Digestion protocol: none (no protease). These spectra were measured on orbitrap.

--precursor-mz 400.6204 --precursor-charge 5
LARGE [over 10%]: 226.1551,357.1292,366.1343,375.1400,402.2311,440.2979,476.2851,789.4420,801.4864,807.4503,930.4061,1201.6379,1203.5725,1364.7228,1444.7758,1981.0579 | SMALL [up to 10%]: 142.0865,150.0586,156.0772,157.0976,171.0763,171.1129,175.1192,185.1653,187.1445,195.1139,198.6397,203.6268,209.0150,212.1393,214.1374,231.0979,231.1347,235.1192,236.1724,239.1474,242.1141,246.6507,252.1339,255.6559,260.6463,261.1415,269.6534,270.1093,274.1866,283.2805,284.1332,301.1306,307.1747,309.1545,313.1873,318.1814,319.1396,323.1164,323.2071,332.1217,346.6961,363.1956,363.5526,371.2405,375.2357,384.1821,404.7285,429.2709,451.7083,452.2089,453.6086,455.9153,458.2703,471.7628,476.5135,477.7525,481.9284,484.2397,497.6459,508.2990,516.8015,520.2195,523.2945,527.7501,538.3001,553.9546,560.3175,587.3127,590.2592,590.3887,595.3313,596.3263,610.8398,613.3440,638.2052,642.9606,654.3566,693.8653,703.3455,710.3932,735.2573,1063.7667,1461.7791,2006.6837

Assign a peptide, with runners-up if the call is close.
PPKQSPGSTSPKPPHTLSR
Confidence in the match: 99%

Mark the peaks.
  175.1192 y1
  195.1139 b2
  242.1141 SPG internal
  260.6463 b5-H2O^2
  261.1415 b5-NH3^2
  269.6534 b5^2
  307.1747 y5^2
  313.1873 SPK internal
  318.1814 b6^2
  323.2071 b3
  346.6961 b7^2
  375.2357 y3
  458.2703 y4-H2O
  476.2851 y4
  484.2397 b10^2
  516.8015 y9^2
  538.3001 b5
  560.3175 y10^2
  595.3313 y5-H2O
  596.3263 y5-NH3
  610.8398 y11^2
  613.3440 y5
  654.3566 y12^2
  693.8653 b14^2
  710.3932 y6
  789.4420 y7-H2O
  807.4503 y7
  1364.7228 y13
  1444.7758 y14-NH3
  1461.7791 y14

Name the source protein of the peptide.
Ribosomal RNA-processing protein 8 (RRP8, O43159), residues 167 to 185.

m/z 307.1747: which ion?
The signal at m/z 307.1747 corresponds to y5^2, namely the last 5 residues (HTLSR), charge 2+.